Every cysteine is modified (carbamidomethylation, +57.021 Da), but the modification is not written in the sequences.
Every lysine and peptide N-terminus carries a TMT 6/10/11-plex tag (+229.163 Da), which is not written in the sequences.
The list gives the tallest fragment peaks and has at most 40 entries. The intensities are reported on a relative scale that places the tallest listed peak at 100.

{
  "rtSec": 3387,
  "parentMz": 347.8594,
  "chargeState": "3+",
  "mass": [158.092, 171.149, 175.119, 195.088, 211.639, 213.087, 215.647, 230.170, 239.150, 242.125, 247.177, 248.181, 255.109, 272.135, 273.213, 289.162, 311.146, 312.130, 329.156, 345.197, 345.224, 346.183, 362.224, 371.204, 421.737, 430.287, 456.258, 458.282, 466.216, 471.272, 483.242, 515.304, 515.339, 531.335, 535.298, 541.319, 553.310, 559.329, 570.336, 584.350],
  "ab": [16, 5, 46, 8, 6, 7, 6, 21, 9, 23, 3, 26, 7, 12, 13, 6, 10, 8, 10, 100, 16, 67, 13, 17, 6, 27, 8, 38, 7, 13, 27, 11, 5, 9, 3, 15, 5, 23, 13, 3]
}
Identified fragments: y1-17 = 158.092; y1 = 175.119; int. HG = 195.088; cleaved tag = 230.170; y4^2 = 242.125; y2-17 = 272.135; y2 = 289.162; y3-17 = 329.156; b1 = 345.197; y3 = 346.183; a2 = 430.287; b2 = 458.282; y4-17 = 466.216; y4 = 483.242; a3 = 531.335; b3-18 = 541.319; b3 = 559.329
Best candidate: DITHGNR
Probability: 0.99
Formula: C40[13C]4H73N14[15N]O14 | Calculated mass: 1040.5566 Da | Matched intensity: 68% | Protein: Large ribosomal subunit protein mL49 (MRPL49, Q13405) | Residues: 99-105 | Organism: Homo sapiens | Stretches of unproven order: none

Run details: Sample: Homo sapiens. Sample details: material: lung tissue; clinical group: never-smoker lung adenocarcinoma without EGFR or ALK alteration; extract: tryptic peptides, high-pH reversed-phase fraction, global proteome; fraction: 2. The digesting enzyme was trypsin. Tandem mass spectra were obtained on Q Exactive by means of HCD fragmentation.